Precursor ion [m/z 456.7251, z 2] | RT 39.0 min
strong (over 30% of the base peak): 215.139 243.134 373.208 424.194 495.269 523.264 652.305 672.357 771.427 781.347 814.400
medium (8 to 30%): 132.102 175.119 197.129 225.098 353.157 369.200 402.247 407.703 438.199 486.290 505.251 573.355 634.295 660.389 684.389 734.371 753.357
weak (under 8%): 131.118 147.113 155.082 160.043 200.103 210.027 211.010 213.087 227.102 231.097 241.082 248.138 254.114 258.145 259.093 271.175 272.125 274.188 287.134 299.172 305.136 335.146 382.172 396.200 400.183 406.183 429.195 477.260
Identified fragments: 132.10 y(1); 200.10 int(QA); 225.10 b(2); 231.10 int(EE-CO); 241.08 int(EE-H2O); 243.13 y(2)-H2O; 259.09 int(EE); 287.13 int(SQA); 299.17 int(QAV); 335.15 b(3)-H2O; 353.16 b(3); 382.17 b(7)-H2O++; 396.20 a(4); 406.18 b(4)-H2O; 424.19 b(4); 429.20 int(AVEE); 495.27 a(5); 505.25 b(5)-H2O; 523.26 b(5); 634.30 b(6)-H2O; 652.31 b(6); 753.36 a(7); 781.35 b(7)
Possible peptides:
* HSQAVEEL (confidence 0.99)
Share of listed intensity explained: 49%; Bond coverage: 6 of 7; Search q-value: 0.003; Protein match: Myosin-9 (MYH9, P35579); Specificity: one end was not made by the enzyme; Order not shown by the fragments: H1-S2

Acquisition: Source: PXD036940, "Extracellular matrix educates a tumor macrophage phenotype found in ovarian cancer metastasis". The sample analysed here came from Homo sapiens. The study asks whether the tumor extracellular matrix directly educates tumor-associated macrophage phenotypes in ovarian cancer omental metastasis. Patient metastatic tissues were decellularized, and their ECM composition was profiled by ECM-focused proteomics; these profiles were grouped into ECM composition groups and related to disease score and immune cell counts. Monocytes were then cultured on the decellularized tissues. The sample: clinical group: ovarian cancer metastasis; extract: ECM enrichment, urea solubilization, trypsin digest. The peptides result from digestion with trypsin. Acquisition instrument: Q Exactive.